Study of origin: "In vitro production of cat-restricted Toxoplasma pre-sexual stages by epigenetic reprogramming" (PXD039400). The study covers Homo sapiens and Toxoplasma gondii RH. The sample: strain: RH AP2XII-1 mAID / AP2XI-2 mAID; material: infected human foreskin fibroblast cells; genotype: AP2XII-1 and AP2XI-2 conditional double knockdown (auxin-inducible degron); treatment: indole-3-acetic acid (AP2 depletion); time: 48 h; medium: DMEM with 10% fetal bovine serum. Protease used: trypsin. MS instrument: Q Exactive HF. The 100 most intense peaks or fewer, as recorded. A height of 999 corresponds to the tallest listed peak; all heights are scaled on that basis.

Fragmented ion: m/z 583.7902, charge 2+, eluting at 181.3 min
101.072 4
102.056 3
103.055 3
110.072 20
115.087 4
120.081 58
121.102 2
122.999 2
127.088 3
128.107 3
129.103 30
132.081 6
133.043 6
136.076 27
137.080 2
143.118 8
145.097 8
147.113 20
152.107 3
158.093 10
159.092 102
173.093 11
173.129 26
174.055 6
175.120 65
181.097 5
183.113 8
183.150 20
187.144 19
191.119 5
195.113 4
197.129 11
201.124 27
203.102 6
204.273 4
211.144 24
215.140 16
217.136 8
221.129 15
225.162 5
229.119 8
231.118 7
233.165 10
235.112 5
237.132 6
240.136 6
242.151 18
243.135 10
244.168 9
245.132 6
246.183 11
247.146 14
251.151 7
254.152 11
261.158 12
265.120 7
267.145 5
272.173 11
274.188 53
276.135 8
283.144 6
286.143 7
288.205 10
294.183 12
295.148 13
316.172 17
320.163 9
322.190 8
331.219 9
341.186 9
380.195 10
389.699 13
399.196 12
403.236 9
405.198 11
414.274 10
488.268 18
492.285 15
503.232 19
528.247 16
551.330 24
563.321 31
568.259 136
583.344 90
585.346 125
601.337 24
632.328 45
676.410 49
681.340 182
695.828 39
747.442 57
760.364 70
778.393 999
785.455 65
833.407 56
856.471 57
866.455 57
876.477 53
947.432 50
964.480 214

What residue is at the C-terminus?
R, arginine.

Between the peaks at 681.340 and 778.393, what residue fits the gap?
Subtraction gives 97.053, which matches the residue mass of proline (P) (97.053).

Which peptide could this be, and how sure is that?
  TTWPLFMDR - 99%

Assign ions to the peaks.
ion	m/z
y1	175.120
y4	568.259
y5	681.340
y6	778.393
y6^2	389.699
y7	964.480
b2	203.102
y1-NH3	158.093
y7-NH3	947.432
internal-PL-CO	183.150
internal-PL	211.144
internal-LF-CO	233.165
internal-LF	261.158
Imm-F	120.081
Imm-W	159.092
Apparently also in the isolation window: TATFALAMLTK [z=2] - y1 147.113, b2 173.093, y4 492.285, y5 563.321, y6 676.410, y7 747.442